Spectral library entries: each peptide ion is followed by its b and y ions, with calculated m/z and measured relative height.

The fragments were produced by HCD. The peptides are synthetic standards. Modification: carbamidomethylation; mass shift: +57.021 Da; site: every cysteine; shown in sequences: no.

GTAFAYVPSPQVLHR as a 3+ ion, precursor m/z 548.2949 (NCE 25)
159.076 8 (b2)
175.119 1 (y1)
230.114 6 (b3)
312.178 1 (y2)
375.224 19 (y6(2+))
377.182 5 (b4)
418.741 4 (y7(2+))
425.262 1 (y3)
448.219 4 (b5)
467.267 100 (y8(2+))
516.801 31 (y9(2+))
598.333 21 (y10(2+))
633.851 31 (y11(2+))
707.385 14 (y12(2+))
710.351 1 (b7)
742.904 8 (y13(2+))
749.442 9 (y6)
836.474 4 (y7)
933.526 69 (y8)
1032.595 3 (y9)

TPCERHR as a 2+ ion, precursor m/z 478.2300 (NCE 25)
175.119 100 (y1)
199.108 4 (b2)
312.178 26 (y2)
379.180 15 (y5(2+))
427.706 36 (y6(2+))
468.279 23 (y3)
488.181 17 (b4)
644.282 19 (b5)
781.341 72 (b6)

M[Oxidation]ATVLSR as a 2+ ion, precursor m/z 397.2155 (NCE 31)
175.119 57 (y1)
219.080 48 (b2)
237.655 4 (y4(2+))
262.151 39 (y2)
320.127 9 (b3)
375.235 100 (y3)
474.303 72 (y4)
575.351 95 (y5)
646.388 46 (y6)